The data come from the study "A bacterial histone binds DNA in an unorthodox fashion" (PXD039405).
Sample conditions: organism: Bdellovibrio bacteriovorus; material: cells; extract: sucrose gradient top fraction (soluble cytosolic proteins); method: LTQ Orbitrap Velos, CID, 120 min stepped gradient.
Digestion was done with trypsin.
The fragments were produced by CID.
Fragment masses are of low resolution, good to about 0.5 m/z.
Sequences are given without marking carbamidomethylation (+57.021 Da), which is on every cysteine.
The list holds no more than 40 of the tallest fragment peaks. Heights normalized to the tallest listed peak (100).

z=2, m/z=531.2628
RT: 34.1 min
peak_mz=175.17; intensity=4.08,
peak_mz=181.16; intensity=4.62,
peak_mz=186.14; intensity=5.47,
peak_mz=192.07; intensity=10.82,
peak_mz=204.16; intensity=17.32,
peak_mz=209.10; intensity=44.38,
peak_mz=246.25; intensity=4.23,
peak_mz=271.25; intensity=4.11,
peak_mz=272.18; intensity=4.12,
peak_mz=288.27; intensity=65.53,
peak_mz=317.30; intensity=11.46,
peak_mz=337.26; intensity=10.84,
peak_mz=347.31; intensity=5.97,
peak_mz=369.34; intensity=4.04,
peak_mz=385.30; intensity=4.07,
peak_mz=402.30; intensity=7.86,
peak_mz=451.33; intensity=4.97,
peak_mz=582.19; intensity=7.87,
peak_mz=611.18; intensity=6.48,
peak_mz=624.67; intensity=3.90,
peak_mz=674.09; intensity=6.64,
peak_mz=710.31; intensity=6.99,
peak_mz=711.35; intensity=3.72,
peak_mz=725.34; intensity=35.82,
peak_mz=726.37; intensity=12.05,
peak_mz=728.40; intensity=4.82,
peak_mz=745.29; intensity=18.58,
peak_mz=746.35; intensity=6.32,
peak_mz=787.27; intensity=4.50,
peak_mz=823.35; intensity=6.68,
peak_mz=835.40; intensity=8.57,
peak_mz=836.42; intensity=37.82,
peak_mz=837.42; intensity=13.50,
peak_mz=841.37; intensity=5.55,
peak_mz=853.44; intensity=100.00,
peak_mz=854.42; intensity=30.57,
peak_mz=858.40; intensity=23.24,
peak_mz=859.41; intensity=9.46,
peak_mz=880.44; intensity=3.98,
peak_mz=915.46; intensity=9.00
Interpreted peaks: 204.16 (y2 +GK) | 317.30 (y3 +I) | 611.18 (y5 +MY) | 725.34 (y6 +N) | 853.44 (y7 +Q) | 209.10 (b2 +AH) | 337.26 (b3 +Q) | 451.33 (b4 +N) | 582.19 (b5 +M) | 745.29 (b6 +Y) | 858.40 (b7 +I) | 915.46 (b8 +G) | 186.14 (y2-H2O) | 835.40 (y7-H2O) | 836.42 (y7-NH3) | 192.07 (b2-NH3) | 728.40 (b6-NH3) | 841.37 (b7-NH3) | 181.16 (a2) | 726.37 (y6 isotope) | 746.35 (b6 isotope) | 837.42 (y7-NH3 isotope) | 854.42 (y7 isotope) | 859.41 (b7 isotope)
Possible identities:
* AHQNMYIGK 0.99
Formula: C46H72N14O13S
Monoisotopic mass: 1060.5124 Da
Matched intensity: 76%
Taxon: Bdellovibrio bacteriovorus
Observed mass: 1060.511 Da